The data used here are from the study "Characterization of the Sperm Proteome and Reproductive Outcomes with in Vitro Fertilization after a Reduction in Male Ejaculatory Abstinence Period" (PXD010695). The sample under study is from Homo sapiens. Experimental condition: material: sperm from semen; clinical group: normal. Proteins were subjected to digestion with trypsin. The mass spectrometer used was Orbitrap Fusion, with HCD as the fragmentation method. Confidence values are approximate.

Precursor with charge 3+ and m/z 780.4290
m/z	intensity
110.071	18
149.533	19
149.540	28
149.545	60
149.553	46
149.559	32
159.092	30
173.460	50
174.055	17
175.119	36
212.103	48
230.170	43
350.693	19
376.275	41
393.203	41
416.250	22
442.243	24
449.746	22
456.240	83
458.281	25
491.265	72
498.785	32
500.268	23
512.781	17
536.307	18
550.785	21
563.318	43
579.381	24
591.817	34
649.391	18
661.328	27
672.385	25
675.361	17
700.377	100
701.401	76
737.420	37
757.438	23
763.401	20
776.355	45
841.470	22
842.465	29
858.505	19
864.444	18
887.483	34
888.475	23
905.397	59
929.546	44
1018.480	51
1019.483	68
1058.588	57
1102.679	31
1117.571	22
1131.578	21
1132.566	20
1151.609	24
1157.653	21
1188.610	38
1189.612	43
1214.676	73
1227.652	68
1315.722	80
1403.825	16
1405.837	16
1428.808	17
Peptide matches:
  (tmt)-WFHPNITGVEAENLLLTR	almost certain
PTMs: a TMT 6/10/11-plex tag on the N-terminus | Precursor error: +0.6 ppm | Matched intensity: 34% | Bond coverage: 11 of 17 | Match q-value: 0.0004 | Protein: Tyrosine-protein phosphatase non-receptor type 11 (PTPN11, Q06124) | Species: Homo sapiens
Fragment assignments: 110.071 immonium H; 159.092 immonium W; 175.119 y1; 230.170 cleaved tag; 350.693 b3++; 416.250 b1; 456.240 b5++; 512.781 b6++; 563.318 b2; 591.817 b8++; 672.385 a3; 700.377 b3; 858.505 y7; 929.546 y8; 1058.588 y9; 1157.653 y10; 1214.676 y11; 1315.722 y12; 1428.808 y13